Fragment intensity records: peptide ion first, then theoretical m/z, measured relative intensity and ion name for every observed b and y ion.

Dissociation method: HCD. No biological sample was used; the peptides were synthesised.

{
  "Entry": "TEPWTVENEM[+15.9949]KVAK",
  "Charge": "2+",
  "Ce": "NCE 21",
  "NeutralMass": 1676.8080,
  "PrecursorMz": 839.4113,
  "m_z": [147.113,218.150,231.098,514.230,615.277,714.346,724.366,730.840,766.359,788.887,835.434,843.388,964.477,1063.545,1164.593,1447.725,1460.673,1531.710],
  "i": [0.02,0.04,0.03,0.01,0.02,0.02,1.00,0.01,0.02,0.01,0.03,0.01,0.06,0.04,0.04,0.02,0.02,0.01],
  "ion": ["y1","y2","b2","b4","b5","b6","y12++","b12++","b13++","y13++","y7","b7","y8","y9","y10","y12","b12","b13"]
}

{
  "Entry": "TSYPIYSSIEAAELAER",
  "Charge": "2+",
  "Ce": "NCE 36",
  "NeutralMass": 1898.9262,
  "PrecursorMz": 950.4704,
  "m_z": [175.119,189.087,304.162,352.150,375.199,449.203,488.283,617.325,688.362,725.350,759.400,888.442,1001.526,1088.558,1175.590,1338.654,1451.738,1548.790],
  "i": [0.41,0.11,0.06,0.05,0.12,0.08,0.29,0.09,0.22,0.02,0.47,0.47,0.27,0.53,0.89,1.00,0.20,0.40],
  "ion": ["y1","b2","y2","b3","y3","b4","y4","y5","y6","b6","y7","y8","y9","y10","y11","y12","y13","y14"]
}

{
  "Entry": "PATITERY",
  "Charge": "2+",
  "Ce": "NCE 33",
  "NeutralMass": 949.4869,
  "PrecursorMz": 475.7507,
  "m_z": [169.097,182.081,270.145,338.182,385.214,467.225,568.273,681.357,782.404,853.441],
  "i": [0.56,0.07,0.24,0.11,0.04,0.10,0.50,0.34,1.00,0.78],
  "ion": ["b2","y1","b3","y2","b7++","y3","y4","y5","y6","y7"]
}

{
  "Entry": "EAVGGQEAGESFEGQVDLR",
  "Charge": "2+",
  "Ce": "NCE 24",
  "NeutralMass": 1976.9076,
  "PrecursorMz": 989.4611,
  "m_z": [175.119,201.087,288.203,300.155,357.177,403.230,414.198,502.298,542.257,630.357,671.299,687.378,718.836,742.337,782.866,799.358,811.376,816.421,839.887,889.421,924.940,928.401,963.489,1015.433,1050.521,1162.501,1179.564,1236.585,1291.544,1307.623,1348.565,1436.665,1476.624,1564.724,1575.692,1621.745,1678.767,1690.719,1777.835,1803.803],
  "i": [0.15,0.16,0.37,0.06,0.05,0.39,0.03,0.26,0.20,0.09,0.22,0.55,0.02,0.24,0.06,0.07,0.07,0.34,0.40,0.56,0.04,0.19,0.30,0.07,0.69,0.04,0.20,1.00,0.08,0.64,0.02,0.39,0.07,0.07,0.07,0.09,0.16,0.05,0.01,0.03],
  "ion": ["y1","b2","y2","b3","b4","y3","b5","y4","b6","y5","b7","y6","y13++","b8","y14++","b9","y15++","y7","y16++","y17++","y18++","b10","y8","b11","y9","b12","y10","y11","b13","y12","b14","y13","b15","y14","b16","y15","y16","b17","y17","b18"]
}

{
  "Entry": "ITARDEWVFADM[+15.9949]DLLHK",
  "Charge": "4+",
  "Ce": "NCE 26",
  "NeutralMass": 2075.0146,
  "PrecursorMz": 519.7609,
  "m_z": [147.113,215.139,284.172,369.183,386.705,397.256,402.206,436.717,444.218,479.737,486.251,510.340,553.271,559.785,602.805,621.302,625.367,654.984,686.347,695.845,772.402,783.848,840.390,872.426,887.429,958.466,971.495,1105.535],
  "i": [0.09,0.16,0.09,0.07,0.07,0.07,0.03,0.08,0.11,0.24,0.05,0.05,0.72,0.02,0.19,0.51,0.06,1.00,0.16,0.03,0.06,0.02,0.02,0.27,0.18,0.20,0.10,0.13],
  "ion": ["y1","b2","y2","y9+++","y6++","y3","y10+++","b7++","y7++","y8++","b8++","y4","y9++","b9++","y10++","y15+++","y5","y16+++","b6","y11++","y6","b13++","b14++","b7","y7","y8","b8","y9"]
}

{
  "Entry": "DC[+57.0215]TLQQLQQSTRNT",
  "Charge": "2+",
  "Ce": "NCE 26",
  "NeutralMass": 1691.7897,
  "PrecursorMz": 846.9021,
  "m_z": [234.108,276.065,377.113,390.210,490.197,491.257,578.289,618.255,658.849,706.348,709.373,730.352,746.314,834.406,859.398,947.490,987.456,1075.549,1115.515,1203.608,1316.692,1417.739],
  "i": [0.15,0.40,0.80,0.30,0.35,0.35,0.80,0.30,0.05,0.70,0.10,0.15,0.40,1.00,0.50,0.75,0.15,0.75,0.15,0.75,0.10,0.05],
  "ion": ["y2","b2","b3","y3","b4","y4","y5","b5","y11++","y6","y12++","b12++","b6","y7","b7","y8","b8","y9","b9","y10","y11","y12"]
}

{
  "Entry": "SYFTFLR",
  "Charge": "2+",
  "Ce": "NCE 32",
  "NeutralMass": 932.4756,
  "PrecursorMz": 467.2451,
  "m_z": [175.119,251.103,288.203,435.271,536.319,683.388,846.451],
  "i": [0.11,0.14,0.04,0.13,0.39,1.00,0.02],
  "ion": ["y1","b2","y2","y3","y4","y5","y6"]
}

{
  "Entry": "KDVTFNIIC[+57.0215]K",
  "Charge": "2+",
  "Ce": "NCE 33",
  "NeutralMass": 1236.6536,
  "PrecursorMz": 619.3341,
  "m_z": [147.113,244.129,307.143,343.198,353.182,420.228,444.245,533.312,591.314,647.354,705.357,794.423,818.441,895.471,931.525,994.539,1091.555,1109.566],
  "i": [0.22,0.21,1.00,0.17,0.03,0.33,0.05,0.10,0.06,0.17,0.17,0.25,0.32,0.39,0.15,0.27,0.05,0.39],
  "ion": ["y1","b2","y2","b3","b6++","y3","b4","y4","b5","y5","b6","y6","b7","y7","b8","y8","b9","y9"]
}